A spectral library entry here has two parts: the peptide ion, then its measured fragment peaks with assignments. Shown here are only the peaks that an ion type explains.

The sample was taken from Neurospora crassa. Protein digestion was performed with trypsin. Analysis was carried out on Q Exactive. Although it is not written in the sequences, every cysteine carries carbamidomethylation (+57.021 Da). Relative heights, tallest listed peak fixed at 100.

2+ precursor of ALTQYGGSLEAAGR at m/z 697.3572
101.071 11 imm Q
136.076 32 imm Y
157.133 47 a2
158.092 9 y1-NH3
175.119 30 y1
185.129 40 b2
212.102 11 int. TQ-H2O
230.113 49 int. TQ
232.140 7 y2
268.165 21 b3-H2O
286.176 7 b3
303.175 8 y3
374.215 24 y4
396.225 11 b4-H2O
414.235 6 b4
503.259 14 y5
545.763 8 y11-H2O^2+
616.340 13 y6
703.367 11 y7
760.394 23 y8
817.415 100 y9
980.478 83 y10
1091.509 12 y11-NH3
1108.546 10 y11
1209.571 9 y12
Estimated confidence: 99%

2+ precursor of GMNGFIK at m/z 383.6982
101.108 2 imm K
104.053 10 imm M
120.081 100 imm F
129.102 35 y1-H2O
130.086 28 y1-NH3
147.113 45 y1
161.074 31 a2
189.069 4 b2
260.196 20 y2
319.140 41 int. NGF
464.287 7 y4
561.302 7 y5-NH3
578.328 17 y5
Estimated confidence: 90%

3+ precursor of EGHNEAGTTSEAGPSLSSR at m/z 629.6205
102.055 24 a1
110.072 35 imm H
155.081 11 int. GP
157.097 11 int. PS-CO
171.076 6 int. TS-H2O
175.119 24 y1
185.092 17 int. PS
189.087 13 int. TS
199.071 10 int. SE-H2O
217.082 17 int. SE
323.679 31 y6^2+
349.182 22 y3
420.160 9 b4-H2O
438.170 11 b4
462.265 18 y4
549.203 12 b5-H2O
549.297 38 y5
567.214 12 b5
620.237 12 b6-H2O
638.252 16 b6
646.351 76 y6
695.271 16 b7
703.373 100 y7
774.409 66 y8
778.307 14 b8-H2O
796.316 12 b8
903.448 17 y9
990.471 12 y10
Estimated confidence: 99%

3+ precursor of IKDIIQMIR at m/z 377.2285
101.071 35 imm Q
104.053 12 imm M
158.092 21 y1-NH3
175.119 100 y1
242.186 22 b2
271.176 27 y2-NH3
288.203 39 y2
339.202 13 b3-H2O
357.213 41 b3
419.243 81 y3
442.302 23 a4
470.299 29 b4
530.275 66 y4-NH3
547.301 75 y4
Estimated confidence: 99%

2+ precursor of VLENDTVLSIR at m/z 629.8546
102.055 7 imm E
158.092 8 y1-NH3
175.119 54 y1
185.165 69 a2
213.159 32 b2
288.202 10 y2
358.209 7 y3-NH3
375.235 42 y3
488.320 24 y4
587.387 14 y5
803.458 16 y7
917.502 29 y8
954.487 7 b9-NH3
971.515 100 b9
1028.536 7 y9-H2O
1029.524 9 y9-NH3
1046.546 37 y9
Estimated confidence: 99%

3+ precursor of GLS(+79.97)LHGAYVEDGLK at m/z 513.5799
102.055 22 imm E
110.072 55 imm H
129.103 100 y1-H2O
130.087 54 y1-NH3
136.076 43 imm Y
143.118 77 a2
147.113 68 y1
171.113 17 b2
240.135 10 b3-H3PO4
317.220 30 y3
432.246 15 y4
561.288 20 y5
618.337 11 b7-H3PO4
643.332 17 y6-NH3
660.361 9 y6
951.477 10 y9
Estimated confidence: 95%